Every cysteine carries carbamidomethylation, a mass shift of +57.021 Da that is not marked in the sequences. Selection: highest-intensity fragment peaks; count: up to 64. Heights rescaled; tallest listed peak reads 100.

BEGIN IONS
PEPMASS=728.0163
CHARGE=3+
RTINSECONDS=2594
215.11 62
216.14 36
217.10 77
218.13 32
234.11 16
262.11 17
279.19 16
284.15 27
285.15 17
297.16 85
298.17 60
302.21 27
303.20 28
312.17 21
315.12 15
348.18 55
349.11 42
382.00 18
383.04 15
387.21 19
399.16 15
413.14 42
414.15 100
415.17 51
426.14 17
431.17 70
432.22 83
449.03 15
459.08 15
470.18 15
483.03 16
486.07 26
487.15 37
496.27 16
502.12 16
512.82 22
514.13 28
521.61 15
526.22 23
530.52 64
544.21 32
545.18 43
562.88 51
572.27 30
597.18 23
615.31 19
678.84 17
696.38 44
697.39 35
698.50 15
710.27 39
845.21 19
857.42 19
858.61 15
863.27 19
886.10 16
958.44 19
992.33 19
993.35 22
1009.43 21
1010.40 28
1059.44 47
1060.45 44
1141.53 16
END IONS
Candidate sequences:
  SYAHLGFSFIPGGNHSEFSK (prob. 90%)
Elemental formula: C101H140N26O29
Monoisotopic mass: 2181.0280 Da
Mass error: -0.4 ppm
Explained intensity: 18%
Order not shown by the fragments: S1-H4, F7-S8, P11-H15, S16-F18, S19-K20
Peaks accounted for: {"234.11": "y2", "597.18": "y5", "1059.44": "y10", "530.52": "y10(2+)", "459.08": "b4", "572.27": "b5", "315.12": "b6(2+)", "863.27": "b8", "432.22": "b8(2+)", "1010.40": "b9", "1009.43": "b19-18(2+)"}

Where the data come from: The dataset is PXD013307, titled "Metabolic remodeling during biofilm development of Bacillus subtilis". Source species: Bacillus subtilis subsp. subtilis NCIB 3610 = ATCC 6051 = DSM 10. The sample: strain: NCIB 3610; material: pellicle biofilm cells; time: 32 h. Enzymatic digestion was performed using trypsin. Note that fragmentation was by HCD. Fragments were measured at unit resolution, so match them within 0.5 m/z.